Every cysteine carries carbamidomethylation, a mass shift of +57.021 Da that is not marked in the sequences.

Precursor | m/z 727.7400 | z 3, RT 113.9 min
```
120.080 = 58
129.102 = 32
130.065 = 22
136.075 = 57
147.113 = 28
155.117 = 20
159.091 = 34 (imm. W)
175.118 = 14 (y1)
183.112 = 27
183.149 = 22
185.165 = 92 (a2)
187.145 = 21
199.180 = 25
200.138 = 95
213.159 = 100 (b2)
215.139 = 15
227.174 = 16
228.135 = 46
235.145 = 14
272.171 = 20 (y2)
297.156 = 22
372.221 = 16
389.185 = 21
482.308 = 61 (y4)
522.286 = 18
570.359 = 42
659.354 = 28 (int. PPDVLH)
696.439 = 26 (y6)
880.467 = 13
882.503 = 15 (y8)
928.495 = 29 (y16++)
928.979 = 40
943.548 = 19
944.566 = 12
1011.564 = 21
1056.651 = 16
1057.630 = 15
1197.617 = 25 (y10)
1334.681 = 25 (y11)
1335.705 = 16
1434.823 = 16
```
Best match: VLLPPDVLHWEADTIPIPR (0.99)
Mods: none
Molecular formula: C103H161N25O27
Mass error: -0.6 ppm
From protein: Stabilin 1 (Stab1, D3ZWH1)
Precursor neutral mass: 2180.198 Da
Order not shown by the fragments: V1-L2, P4-L8, W10-E11, A12-D13, T14-I15, P16-I17

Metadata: Sample: Rattus norvegicus. The protease here was trypsin. Instrument for these spectra: Q Exactive.